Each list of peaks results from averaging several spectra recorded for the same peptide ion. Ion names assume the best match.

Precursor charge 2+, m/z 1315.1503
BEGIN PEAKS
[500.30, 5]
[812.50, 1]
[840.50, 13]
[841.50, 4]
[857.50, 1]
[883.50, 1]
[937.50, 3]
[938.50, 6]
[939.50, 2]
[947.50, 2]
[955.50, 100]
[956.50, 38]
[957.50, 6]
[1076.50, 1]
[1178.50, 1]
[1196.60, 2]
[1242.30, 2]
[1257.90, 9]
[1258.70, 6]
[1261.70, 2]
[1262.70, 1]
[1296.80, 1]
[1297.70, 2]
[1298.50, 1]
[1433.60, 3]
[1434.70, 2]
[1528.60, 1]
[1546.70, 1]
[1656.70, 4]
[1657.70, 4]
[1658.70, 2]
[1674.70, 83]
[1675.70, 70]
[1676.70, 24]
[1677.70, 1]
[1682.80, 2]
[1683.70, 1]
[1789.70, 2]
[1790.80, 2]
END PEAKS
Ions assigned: 947.50 = y8, 1076.50 = y9 +E, 1433.60 = y12 +PFL, 1674.70 = y15 +PGS, 1257.90 = y22(2+), 500.30 = b4, 840.50 = b7 +NLI, 955.50 = b8 +D, 1196.60 = b11 +PGS, 1682.80 = b15, 1242.30 = b22(2+), 1656.70 = y15-H2O, 937.50 = b8-H2O, 938.50 = b8-NH3, 841.50 = b7 isotope, 939.50 = b8-NH3 isotope, 956.50 = b8 isotope, 1434.70 = y12 isotope, 1657.70 = y15-H2O isotope, 1675.70 = y15 isotope, 1683.70 = b15 isotope
Proposed sequence: DRIDNLIDPGSPFLEFSQFAGYK [highly likely, 90%]
PTMs: none; Chemical formula: C121H177N29O37; Intensity explained: 86%; From protein: Methylcrotonoyl-CoA carboxylase beta chain, mitochondrial (Mccc2, Q5XIT9); Position in protein: 85-107; Organism: Rattus norvegicus; Order taken from the database: R2-D4, N5-I7, P9-S11, P12-L14, F16-Y22

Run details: In terms of species, the sample is from Rattus norvegicus. Peptides were fragmented with CID. MS2 resolution: low (0.5 m/z tolerance).